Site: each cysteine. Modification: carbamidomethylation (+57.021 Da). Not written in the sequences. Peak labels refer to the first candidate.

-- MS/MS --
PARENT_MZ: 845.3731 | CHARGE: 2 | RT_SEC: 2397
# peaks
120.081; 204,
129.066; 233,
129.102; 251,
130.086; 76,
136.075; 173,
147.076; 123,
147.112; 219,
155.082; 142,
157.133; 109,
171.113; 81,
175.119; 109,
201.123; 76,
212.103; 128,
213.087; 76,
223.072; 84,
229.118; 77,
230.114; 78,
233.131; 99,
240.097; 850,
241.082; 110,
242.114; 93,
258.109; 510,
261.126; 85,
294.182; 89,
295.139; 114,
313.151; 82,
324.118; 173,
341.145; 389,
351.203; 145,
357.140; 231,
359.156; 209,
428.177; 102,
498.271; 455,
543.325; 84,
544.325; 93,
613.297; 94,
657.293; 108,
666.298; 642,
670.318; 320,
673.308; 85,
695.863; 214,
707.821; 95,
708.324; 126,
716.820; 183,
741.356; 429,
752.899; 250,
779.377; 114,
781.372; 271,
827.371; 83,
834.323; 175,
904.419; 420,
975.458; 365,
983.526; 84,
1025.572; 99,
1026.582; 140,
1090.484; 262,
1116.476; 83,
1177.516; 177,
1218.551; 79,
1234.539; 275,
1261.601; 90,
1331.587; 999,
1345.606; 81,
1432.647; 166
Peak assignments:
y1 147.11
y2 294.18
y3 351.20
y4 498.27
y5 613.30
y6 670.32
y7 741.36
y8 904.42
y9 975.46
y10 1090.48
y11 1177.52
y12 1234.54
y13 1331.59
y13(2+) 666.30
y14 1432.65
y14(2+) 716.82
b2 258.11
b3 359.16
y1-H2O 129.10
y1-NH3 130.09
y13-H2O(2+) 657.29
y14-H2O(2+) 707.82
b2-H2O 240.10
b2-NH3 241.08
b3-H2O 341.15
a2 230.11
int(AG) 129.07
int(PG) 155.08
int(PGS) 242.11
int(PGSD) 357.14
int(PGSDA) 428.18
Imm-F 120.08
Imm-Y 136.08
y14-H2O(2+) iso1 708.32
Candidate sequences:
* EQTPGSDAYAGDFGFK	99%
Mods: none | Formula: C75H104N18O27 | Error: -0.1 ppm | Explained intensity: 73% | Bond coverage: 14 of 15 | Precursor neutral mass: 1688.732 Da

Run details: Digestion protease: trypsin. Fragmentation was carried out by HCD.